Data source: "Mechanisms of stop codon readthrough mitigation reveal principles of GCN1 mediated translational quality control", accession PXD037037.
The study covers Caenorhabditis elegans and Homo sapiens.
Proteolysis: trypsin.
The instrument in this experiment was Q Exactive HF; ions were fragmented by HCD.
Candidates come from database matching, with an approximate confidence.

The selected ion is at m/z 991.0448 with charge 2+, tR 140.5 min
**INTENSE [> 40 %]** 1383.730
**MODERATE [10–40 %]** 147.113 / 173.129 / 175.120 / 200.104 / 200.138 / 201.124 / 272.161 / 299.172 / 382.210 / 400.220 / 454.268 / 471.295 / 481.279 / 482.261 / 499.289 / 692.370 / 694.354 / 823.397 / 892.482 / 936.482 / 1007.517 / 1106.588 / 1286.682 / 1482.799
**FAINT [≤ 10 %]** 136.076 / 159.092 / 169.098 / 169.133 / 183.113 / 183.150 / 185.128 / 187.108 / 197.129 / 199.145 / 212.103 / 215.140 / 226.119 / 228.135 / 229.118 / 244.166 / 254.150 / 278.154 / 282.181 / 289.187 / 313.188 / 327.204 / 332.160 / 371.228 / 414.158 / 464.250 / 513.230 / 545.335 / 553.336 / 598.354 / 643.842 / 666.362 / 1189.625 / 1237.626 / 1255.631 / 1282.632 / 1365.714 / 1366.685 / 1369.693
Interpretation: SLAQVVPPGSQNIEIAVMK
Certainty: 99%
Next best: nothing close
Elemental formula: C87H149N23O27S | Calculated mass: 1980.0714 Da | Precursor error: +1.8 ppm | Bonds covered: 9 of 18 | Source protein: Proteasome subunit alpha type-7 (pas-4, Q95005) | Measured neutral mass: 1980.075 Da | Residues the ladder does not order: S1-L2, G9-V17
Ion assignments: 147.11 [y1], 169.13 [internal-VP-CO], 173.13 [a2], 183.11 [b2-H2O], 185.13 [internal-LA], 197.13 [internal-VP], 199.15 [internal-VV], 200.10 [internal-AQ], 200.14 [internal-QV-CO], 201.12 [b2], 228.14 [internal-QV], 244.17 [a3], 254.15 [b3-H2O], 272.16 [b3], 278.15 [y2], 299.17 [internal-AQV], 313.19 [internal-LAQ], 327.20 [internal-QVV], 382.21 [b4-H2O], 400.22 [b4], 471.30 [a5], 481.28 [b5-H2O], 482.26 [b5-NH3], 499.29 [b5], 598.35 [b6], 643.84 [y12 2+], 692.37 [y13 2+], 1189.63 [y11], 1286.68 [y12], 1365.71 [y13-H2O], 1383.73 [y13], 1482.80 [y14]